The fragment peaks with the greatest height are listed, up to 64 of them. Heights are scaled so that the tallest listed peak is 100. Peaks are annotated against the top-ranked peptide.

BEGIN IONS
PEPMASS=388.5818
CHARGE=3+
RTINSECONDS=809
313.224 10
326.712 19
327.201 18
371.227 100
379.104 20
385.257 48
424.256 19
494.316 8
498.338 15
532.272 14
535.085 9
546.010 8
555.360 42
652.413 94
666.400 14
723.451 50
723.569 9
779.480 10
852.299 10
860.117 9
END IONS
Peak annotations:
385.257	y3+ +LPR
498.338	y4+ +I
555.360	y5+ +G
652.413	y6+ +P
326.712	y6++
723.451	y7+ +A
666.400	b7+
779.480	b8+ +I
424.256	b4-NH3+
494.316	b5-H2O+
313.224	internal LKA
Peptide: AQLKAPGILPR [strong]
Mods: none
Formula: C53H94N16O13
Neutral mass: 1162.724 Da
Order taken from the database: A1-K4, L9-R11

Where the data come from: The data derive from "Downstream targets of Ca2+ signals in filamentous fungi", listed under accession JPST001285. Mycelial lysates of GFP-tagged strains were immunoprecipitated with GFP-trap. Co-precipitated proteins were checked by SDS-PAGE and identified by LC-MS/MS on a Q Exactive. Sample details: organism: Aspergillus nidulans. Protein cleavage by trypsin. Instrument: Q Exactive; fragmentation: HCD.